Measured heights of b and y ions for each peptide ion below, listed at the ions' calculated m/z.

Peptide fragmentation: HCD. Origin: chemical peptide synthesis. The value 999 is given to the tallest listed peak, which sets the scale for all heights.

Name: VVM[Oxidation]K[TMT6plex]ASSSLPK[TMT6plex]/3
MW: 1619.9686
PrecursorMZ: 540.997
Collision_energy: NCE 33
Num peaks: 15
199.1441 50 b2
237.1679 90 y2++
346.1795 30 b3
352.2224 100 b4++
376.2757 120 y1
387.7409 100 b5++
431.2569 70 b6++
473.3285 999 y2
586.4125 60 y3
638.4055 60 y8++
673.4446 80 y4
711.9232 90 y9++
760.4766 110 y5
847.5087 100 y6
1035.5706 20 b8

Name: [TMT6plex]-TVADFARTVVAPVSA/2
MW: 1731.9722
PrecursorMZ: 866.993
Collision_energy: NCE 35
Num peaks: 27
177.0870 156 y2
276.1554 31 y3
331.2179 624 b1
373.2082 531 y4
430.2863 312 b2
444.2453 187 y5
495.7821 187 b7++
501.3234 156 b3
546.3060 187 b8++
595.8402 406 b9++
616.3503 874 b4
645.3744 624 b10++
680.8929 999 b11++
729.4193 624 b12++
763.4188 125 b5
778.9536 624 b13++
822.4695 343 b14++
834.4559 156 b6
970.5680 94 y10
990.5570 31 b7
1117.6365 718 y11
1190.6731 94 b9
1232.6633 187 y12
1289.7415 187 b10
1303.7004 281 y13
1360.7786 375 b11
1402.7689 250 y14

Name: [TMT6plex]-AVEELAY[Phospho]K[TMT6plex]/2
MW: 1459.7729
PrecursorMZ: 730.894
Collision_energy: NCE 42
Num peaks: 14
301.2073 999 b1
376.2757 370 y1
400.2757 400 b2
529.3184 360 b3
619.3054 150 y2
658.3609 450 b4
690.3425 160 y3
771.4450 210 b5
803.4266 90 y4
842.4821 160 b6
932.4692 20 y5
1061.5117 20 y6
1085.5117 20 b7
1160.5802 30 y7

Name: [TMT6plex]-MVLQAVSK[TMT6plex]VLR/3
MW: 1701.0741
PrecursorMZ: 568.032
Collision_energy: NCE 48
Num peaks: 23
175.1190 789 y1
288.2030 999 y2
361.2107 320 b1
387.2714 30 y3
460.2791 360 b2
465.8185 10 y6++
501.3371 20 y7++
565.3664 30 y8++
573.3632 210 b3
621.9084 40 y9++
658.4122 30 b8++
671.4426 40 y10++
701.4218 130 b4
707.9465 20 b9++
764.4885 10 b10++
772.4589 90 b5
831.5613 30 y5
871.5273 20 b6
930.6298 30 y6
1001.6669 40 y7
1129.7255 30 y8
1242.8096 20 y9
1315.8173 10 b8

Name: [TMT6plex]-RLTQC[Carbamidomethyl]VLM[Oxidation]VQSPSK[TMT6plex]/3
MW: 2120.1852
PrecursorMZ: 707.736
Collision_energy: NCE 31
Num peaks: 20
280.6839 272 y3++
324.1999 91 y4++
376.2757 136 y1
444.7498 91 b5++
463.3078 136 y2
494.2840 227 b6++
550.8260 409 b7++
560.3605 999 y3
624.3438 818 b8++
647.3926 818 y4
673.8779 318 b9++
737.9072 500 b10++
775.4511 409 y5
781.4232 363 b11++
874.5195 227 y6
987.5607 91 b6
1021.5549 45 y7
1100.6448 136 b7
1247.6802 45 b8
1346.7485 45 b9

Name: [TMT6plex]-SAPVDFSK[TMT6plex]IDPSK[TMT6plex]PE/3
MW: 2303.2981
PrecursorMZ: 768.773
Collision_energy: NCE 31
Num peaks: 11
245.1132 18 y2
317.2022 36 b1
388.2393 89 b2
645.8765 71 b8++
699.3875 125 b5
702.4186 71 b9++
759.9321 999 b10++
786.4559 482 y5
803.4662 143 y10++
901.4828 36 y6
959.0403 54 y13++

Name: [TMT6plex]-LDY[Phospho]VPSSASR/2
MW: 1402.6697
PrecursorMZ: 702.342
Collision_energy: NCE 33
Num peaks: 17
175.1190 589 y1
262.1510 310 y2
333.1881 280 y3
343.2543 480 b1
420.2201 470 y4
458.2812 909 b2
507.2521 50 y5
604.3049 639 y6
701.3109 350 b3
703.3734 210 y7
800.3793 999 b4
946.4030 500 y8
984.4641 170 b6
1061.4299 380 y9
1071.4961 50 b7
1142.5332 60 b8
1229.5653 140 b9

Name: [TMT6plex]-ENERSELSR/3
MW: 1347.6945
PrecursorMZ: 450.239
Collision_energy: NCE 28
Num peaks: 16
175.1190 460 y1
262.1510 130 y2
296.1585 120 y5++
359.2128 290 b1
374.2090 779 y6++
375.2350 380 y3
379.7034 649 b4++
423.2194 110 b5++
473.2557 340 b2
487.7407 679 b6++
495.7518 589 y8++
504.2776 130 y4
544.2827 509 b7++
587.7987 999 b8++
591.3097 519 y5
602.2983 420 b3

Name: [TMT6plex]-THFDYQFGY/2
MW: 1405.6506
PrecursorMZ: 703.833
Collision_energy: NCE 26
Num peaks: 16
182.0812 60 y1
239.1026 70 y2
365.6897 180 b4++
386.1711 100 y3
447.2214 170 b5++
468.2768 70 b2
511.2507 999 b6++
514.2296 20 y4
584.7849 240 b7++
613.2956 210 b8++
615.3452 60 b3
730.3721 210 b4
893.4355 240 b5
1021.4941 360 b6
1168.5625 20 b7
1225.5840 10 b8

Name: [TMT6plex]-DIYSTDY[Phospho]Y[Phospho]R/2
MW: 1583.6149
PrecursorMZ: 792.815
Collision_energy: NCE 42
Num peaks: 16
175.1190 340 y1
345.1971 999 b1
418.1486 60 y2
458.2812 350 b2
564.1777 40 y7++
621.3445 210 b3
661.1783 220 y3
708.3766 90 b4
776.2052 40 y4
809.4243 30 b5
877.2529 30 y5
924.4512 230 b6
964.2849 40 y6
1127.3483 30 y7
1167.4808 10 b7
1240.4324 40 y8

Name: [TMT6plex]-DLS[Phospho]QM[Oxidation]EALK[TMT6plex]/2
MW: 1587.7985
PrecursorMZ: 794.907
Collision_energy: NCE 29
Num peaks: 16
345.1971 939 b1
376.2757 999 y1
458.2812 500 b2
489.3598 400 y2
560.3969 539 y3
625.2796 30 b3
689.4395 290 y4
753.3381 40 b4
836.4749 80 y5
900.3735 40 b5
964.5335 180 y6
1029.4161 80 b6
1100.4532 60 b7
1131.5319 40 y7
1213.5374 80 b8
1244.6160 40 y8